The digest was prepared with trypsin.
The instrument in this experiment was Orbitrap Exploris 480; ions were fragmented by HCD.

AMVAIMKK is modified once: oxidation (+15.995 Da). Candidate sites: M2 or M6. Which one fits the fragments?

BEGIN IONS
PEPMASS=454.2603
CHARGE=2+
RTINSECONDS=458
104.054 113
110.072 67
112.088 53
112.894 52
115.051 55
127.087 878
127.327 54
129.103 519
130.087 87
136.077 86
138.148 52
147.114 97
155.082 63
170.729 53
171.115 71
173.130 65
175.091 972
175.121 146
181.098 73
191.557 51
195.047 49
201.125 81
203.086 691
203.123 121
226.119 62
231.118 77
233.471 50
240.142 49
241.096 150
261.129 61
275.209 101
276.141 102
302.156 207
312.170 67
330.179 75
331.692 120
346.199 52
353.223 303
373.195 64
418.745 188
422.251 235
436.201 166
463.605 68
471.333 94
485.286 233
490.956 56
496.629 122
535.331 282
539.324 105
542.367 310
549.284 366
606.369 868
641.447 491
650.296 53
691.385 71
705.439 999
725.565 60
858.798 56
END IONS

The fragment evidence, b2 at 203.086, y5 at 606.369 and y6 at 705.439, agrees with M6 but not with M2. Site assignment: M6 (AMVAIM[Oxidation]KK).

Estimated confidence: 99%
Fragment matches:
147.114 → y1
275.209 → y2
422.251 → y3
535.331 → y4
606.369 → y5
705.439 → y6
353.223 → y6++
418.745 → y7++
203.086 → b2
302.156 → b3
373.195 → b4
129.103 → y1-H2O
130.087 → y1-NH3
471.333 → y4-CH4SO
542.367 → y5-CH4SO
175.091 → a2
171.115 → int. VA
203.123 → int. MV-CO
231.118 → int. MV
261.129 → int. IM[Oxidation]
276.141 → int. M[Oxidation]K
104.054 → M immonium